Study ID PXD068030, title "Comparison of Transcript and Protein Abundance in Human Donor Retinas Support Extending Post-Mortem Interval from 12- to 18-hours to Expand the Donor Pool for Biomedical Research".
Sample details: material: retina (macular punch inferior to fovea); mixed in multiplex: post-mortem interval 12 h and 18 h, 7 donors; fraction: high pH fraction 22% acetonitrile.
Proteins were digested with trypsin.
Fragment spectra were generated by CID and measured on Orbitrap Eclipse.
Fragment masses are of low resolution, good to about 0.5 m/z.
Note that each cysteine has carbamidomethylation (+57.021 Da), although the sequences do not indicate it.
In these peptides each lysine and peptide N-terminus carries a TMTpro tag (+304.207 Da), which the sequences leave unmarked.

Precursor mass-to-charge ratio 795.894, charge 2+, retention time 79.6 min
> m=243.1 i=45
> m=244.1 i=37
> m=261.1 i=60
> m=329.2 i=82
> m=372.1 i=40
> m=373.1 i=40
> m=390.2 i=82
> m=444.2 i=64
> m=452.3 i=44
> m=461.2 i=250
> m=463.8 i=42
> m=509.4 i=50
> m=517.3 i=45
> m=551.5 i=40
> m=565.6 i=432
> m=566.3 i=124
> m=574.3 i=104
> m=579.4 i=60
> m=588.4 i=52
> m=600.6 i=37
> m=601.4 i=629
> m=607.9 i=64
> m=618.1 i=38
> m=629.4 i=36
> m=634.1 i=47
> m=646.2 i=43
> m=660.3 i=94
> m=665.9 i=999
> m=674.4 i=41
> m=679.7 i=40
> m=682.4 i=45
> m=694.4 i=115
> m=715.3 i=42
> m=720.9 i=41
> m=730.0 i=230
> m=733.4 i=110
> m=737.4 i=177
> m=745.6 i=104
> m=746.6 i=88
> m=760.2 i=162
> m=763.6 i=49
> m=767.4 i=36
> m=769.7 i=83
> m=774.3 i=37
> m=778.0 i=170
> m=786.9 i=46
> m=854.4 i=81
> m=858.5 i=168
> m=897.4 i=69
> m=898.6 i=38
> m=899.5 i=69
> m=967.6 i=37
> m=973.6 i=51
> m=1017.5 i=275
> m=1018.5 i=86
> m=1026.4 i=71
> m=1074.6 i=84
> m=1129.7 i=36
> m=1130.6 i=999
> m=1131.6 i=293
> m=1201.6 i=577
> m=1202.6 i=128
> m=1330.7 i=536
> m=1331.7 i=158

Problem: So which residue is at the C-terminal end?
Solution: Residue: asparagine (N).

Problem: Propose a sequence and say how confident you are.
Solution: FIECYIAEQN
P(correct): 0.99

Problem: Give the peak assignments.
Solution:
| m/z | ion |
|---|---|
| 243.1 | y2-H2O |
| 261.1 | y2 |
| 372.1 | y3-H2O |
| 390.2 | y3 |
| 444.2 | y4-NH3 |
| 452.3 | b1 |
| 461.2 | y4 |
| 574.3 | y5 |
| 694.4 | b3 |
| 737.4 | y6 |
| 786.9 | parent-H2O^2 |
| 854.4 | b4 |
| 897.4 | y7 |
| 1017.5 | b5 |
| 1018.5 | b5 M+1 |
| 1026.4 | y8 |
| 1130.6 | b6 |
| 1131.6 | b6 M+1 |
| 1201.6 | b7 |
| 1202.6 | b7 M+1 |
| 1330.7 | b8 |
| 1331.7 | b8 M+1 |

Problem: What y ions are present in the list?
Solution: y2, y3, y4, y5, y6, y7 and y8.

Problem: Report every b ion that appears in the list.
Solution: b1, b3, b4, b5, b6, b7 and b8.

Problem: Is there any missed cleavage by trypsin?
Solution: Missed sites: 0.